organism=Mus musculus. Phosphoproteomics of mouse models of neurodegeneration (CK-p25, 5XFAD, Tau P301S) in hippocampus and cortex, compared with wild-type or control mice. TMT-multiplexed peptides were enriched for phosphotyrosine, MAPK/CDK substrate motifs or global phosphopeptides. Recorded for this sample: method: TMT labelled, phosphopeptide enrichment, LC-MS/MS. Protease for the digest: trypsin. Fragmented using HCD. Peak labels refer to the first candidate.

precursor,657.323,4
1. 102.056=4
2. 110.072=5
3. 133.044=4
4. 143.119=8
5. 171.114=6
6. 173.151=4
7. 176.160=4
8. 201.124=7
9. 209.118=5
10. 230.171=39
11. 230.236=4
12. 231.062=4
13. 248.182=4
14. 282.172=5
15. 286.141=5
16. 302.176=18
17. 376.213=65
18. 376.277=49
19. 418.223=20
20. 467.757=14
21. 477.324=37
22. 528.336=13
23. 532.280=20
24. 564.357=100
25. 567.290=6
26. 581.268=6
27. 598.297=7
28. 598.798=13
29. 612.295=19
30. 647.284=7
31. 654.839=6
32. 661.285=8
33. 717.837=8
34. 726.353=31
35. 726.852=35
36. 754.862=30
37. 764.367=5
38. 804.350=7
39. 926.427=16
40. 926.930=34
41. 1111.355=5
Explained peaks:
m/z 102.06: Imm-E
m/z 110.07: Imm-H
m/z 133.04: Imm-C(cam)
m/z 143.12: internal GL-CO
m/z 171.11: internal GL
m/z 201.12: internal IS
m/z 230.17: whole tag
m/z 231.06: internal DD
m/z 286.14: internal LDG
m/z 376.28: y1
m/z 418.22: b5-H3PO4²⁺
m/z 467.76: b6-H3PO4²⁺
m/z 477.32: y2
m/z 532.28: b7-H3PO4²⁺
m/z 564.36: y3
m/z 581.27: b7²⁺
m/z 612.30: b8-H3PO4²⁺
m/z 661.29: b8²⁺
m/z 726.35: b10-H3PO4²⁺
m/z 726.85: b10-H3PO4²⁺+i
m/z 754.86: b11-H3PO4²⁺
m/z 926.43: b14-H3PO4²⁺
m/z 926.93: b14-H3PO4²⁺+i
Top candidate: [TMT6plex]-ERHNS[Phospho]VEC[Carbamidomethyl]LDGLDDISTK[TMT6plex]
Reliability: 99%
PTMs: a TMT 6/10/11-plex tag on the N-terminus, phosphorylation on S5, carbamidomethylation on C8 and a TMT 6/10/11-plex tag on K18
Cleavages seen: 5 of 17
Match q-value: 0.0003
From protein: G protein-activated inward rectifier potassium channel 1 (Kcnj3, P63250)
Position in protein: 381-398
Organism: Mus musculus
Stretches of unproven order: E1-E7, L9-I15